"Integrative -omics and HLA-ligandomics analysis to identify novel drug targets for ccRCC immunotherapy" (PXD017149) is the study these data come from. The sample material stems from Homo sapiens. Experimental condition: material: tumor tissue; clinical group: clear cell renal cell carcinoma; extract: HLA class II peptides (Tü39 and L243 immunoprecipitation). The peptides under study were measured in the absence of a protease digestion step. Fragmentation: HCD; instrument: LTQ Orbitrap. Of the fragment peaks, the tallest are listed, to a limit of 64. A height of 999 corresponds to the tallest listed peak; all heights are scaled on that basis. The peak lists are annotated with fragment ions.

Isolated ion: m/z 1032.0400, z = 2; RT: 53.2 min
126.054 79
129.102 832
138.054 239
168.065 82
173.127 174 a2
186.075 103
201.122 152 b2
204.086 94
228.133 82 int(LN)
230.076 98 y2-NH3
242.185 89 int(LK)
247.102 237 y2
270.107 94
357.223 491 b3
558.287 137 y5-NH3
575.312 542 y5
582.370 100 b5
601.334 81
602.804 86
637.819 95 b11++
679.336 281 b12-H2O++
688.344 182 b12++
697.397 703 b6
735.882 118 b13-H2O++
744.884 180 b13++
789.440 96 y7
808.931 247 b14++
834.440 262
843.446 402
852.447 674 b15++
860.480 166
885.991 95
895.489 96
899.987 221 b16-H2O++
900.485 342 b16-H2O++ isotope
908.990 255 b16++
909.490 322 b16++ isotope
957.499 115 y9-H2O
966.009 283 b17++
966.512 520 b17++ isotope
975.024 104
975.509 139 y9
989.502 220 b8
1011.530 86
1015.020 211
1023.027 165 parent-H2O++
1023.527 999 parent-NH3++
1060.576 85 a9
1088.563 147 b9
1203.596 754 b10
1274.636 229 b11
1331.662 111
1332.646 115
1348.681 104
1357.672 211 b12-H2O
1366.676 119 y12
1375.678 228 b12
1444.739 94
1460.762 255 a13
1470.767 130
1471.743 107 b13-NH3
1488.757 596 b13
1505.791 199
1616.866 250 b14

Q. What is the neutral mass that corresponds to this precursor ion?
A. Applying (m/z − 1.00728) × 2 yields 2062.065 Da.

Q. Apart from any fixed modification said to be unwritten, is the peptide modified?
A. No, there is none to report.

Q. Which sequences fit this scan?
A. SLRPKDYEVDATLKSLNN, probability 0.98